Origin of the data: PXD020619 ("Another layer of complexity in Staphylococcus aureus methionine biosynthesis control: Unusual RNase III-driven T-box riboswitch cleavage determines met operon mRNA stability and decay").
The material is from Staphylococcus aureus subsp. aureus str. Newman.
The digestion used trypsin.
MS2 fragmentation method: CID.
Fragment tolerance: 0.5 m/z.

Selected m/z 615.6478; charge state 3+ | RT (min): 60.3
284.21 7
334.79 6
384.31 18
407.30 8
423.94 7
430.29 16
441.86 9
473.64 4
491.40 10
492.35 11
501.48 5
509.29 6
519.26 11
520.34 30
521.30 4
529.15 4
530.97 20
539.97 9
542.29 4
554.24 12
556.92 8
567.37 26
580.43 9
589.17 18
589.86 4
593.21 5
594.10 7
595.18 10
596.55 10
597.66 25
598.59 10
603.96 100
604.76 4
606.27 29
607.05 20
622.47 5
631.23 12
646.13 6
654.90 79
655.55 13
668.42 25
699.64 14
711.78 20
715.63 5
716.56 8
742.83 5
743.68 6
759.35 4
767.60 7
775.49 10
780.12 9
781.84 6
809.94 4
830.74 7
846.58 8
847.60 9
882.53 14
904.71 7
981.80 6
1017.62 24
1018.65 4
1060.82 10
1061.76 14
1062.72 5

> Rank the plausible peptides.
QGTHLPVMVDVTHSTGR[+10.0083]
Est. probability: 99%

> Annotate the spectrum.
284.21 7 y5^2+
334.79 6 y6^2+
384.31 18 y7^2+
407.30 8 b4-NH3
423.94 7 ?
430.29 16 y4
441.86 9 y8^2+
473.64 4 ?
491.40 10 y9^2+
492.35 11 ?
501.48 5 ?
509.29 6 ?
519.26 11 b5-H2O
520.34 30 y14^3+ or b5-NH3
521.30 4 ?
529.15 4 ?
530.97 20 b10-H2O^2+
539.97 9 b10^2+
542.29 4 ?
554.24 12 ?
556.92 8 y10^2+
567.37 26 y5
580.43 9 b11-H2O^2+
589.17 18 ?
589.86 4 ?
593.21 5 ?
594.10 7 ?
595.18 10 ?
596.55 10 ?
597.66 25 ?
598.59 10 ?
603.96 100 ?
604.76 4 ?
606.27 29 y11^2+ or a6
607.05 20 ?
622.47 5 ?
631.23 12 ?
646.13 6 ?
654.90 79 y12^2+
655.55 13 ?
668.42 25 y6
699.64 14 b13-H2O^2+
711.78 20 y13^2+
715.63 5 ?
716.56 8 ?
742.83 5 ?
743.68 6 ?
759.35 4 ?
767.60 7 y7
775.49 10 ?
780.12 9 y14^2+
781.84 6 ?
809.94 4 ?
830.74 7 ?
846.58 8 ?
847.60 9 ?
882.53 14 y8
904.71 7 ?
981.80 6 ?
1017.62 24 ?
1018.65 4 ?
1060.82 10 ?
1061.76 14 ?
1062.72 5 ?

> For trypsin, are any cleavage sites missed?
Count: 0.

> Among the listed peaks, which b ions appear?
b10.

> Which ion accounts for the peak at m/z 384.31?
That peak, m/z 384.31, is y7^2+: the last 7 residues (VTHSTGR), charge 2+.

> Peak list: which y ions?
y4, y5, y6, y7, y8, y9, y10, y12, y13 and y14.